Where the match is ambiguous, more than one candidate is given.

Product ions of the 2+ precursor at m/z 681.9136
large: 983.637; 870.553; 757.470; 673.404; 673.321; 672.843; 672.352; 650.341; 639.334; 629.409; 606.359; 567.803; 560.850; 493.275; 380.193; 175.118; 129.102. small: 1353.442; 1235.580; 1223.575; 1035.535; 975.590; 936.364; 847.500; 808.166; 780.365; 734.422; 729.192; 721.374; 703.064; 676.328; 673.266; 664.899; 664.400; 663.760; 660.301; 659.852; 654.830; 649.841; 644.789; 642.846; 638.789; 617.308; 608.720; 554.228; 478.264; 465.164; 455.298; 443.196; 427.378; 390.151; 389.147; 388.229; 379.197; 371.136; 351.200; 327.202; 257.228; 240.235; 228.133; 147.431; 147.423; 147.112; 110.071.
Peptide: LEHLLQLKNVR - 99%
Modified residues: none | Chemical formula: C61H107N19O16 | Explained intensity: 40% | Bonds covered: 8 of 10 | Observed mass: 1361.813 Da | Order taken from the database: L1-E2, N9-V10
Assignments: 110.071 [immonium H], 175.118 [y1], 380.193 [b3], 388.229 [y3], 455.298 [LKNV internal], 493.275 [b4], 560.850 [y9^2], 606.359 [b5], 629.409 [y5], 673.404 [parent-NH3^2], 734.422 [b6], 757.470 [y6], 847.500 [b7], 870.553 [y7], 975.590 [b8], 983.637 [y8]

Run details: Sample details: run type: standard. Peptides were fragmented with HCD. Source: synthetic peptides.